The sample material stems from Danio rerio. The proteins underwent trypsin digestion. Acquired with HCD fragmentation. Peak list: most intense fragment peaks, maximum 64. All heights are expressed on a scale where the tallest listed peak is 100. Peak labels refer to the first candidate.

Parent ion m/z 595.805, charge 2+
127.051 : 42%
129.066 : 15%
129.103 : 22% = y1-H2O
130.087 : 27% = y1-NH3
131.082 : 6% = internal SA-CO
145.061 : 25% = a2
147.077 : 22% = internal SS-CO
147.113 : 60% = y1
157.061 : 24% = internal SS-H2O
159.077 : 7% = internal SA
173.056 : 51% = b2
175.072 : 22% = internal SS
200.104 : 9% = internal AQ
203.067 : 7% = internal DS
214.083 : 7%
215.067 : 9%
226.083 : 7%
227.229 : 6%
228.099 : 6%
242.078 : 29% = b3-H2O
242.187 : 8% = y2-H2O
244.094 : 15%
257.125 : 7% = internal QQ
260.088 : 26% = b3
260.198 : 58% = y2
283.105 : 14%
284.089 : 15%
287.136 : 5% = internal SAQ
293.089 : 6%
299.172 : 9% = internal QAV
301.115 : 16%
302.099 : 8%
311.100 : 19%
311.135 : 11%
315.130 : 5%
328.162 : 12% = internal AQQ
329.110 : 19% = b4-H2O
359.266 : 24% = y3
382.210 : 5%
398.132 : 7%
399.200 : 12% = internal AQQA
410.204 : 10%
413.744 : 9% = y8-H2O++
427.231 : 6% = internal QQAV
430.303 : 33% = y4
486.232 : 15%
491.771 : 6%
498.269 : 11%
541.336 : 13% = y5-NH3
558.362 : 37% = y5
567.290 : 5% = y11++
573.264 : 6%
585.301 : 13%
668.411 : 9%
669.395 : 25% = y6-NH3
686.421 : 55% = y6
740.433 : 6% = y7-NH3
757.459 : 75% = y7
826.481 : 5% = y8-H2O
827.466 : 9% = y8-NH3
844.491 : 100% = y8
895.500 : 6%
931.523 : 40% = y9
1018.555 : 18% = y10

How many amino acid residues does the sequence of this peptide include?
It contains 12 residues.

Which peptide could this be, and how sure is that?
GDSSSAQQAVLK
Reliability: 0.99
Runners-up: none

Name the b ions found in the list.
b2 and b3.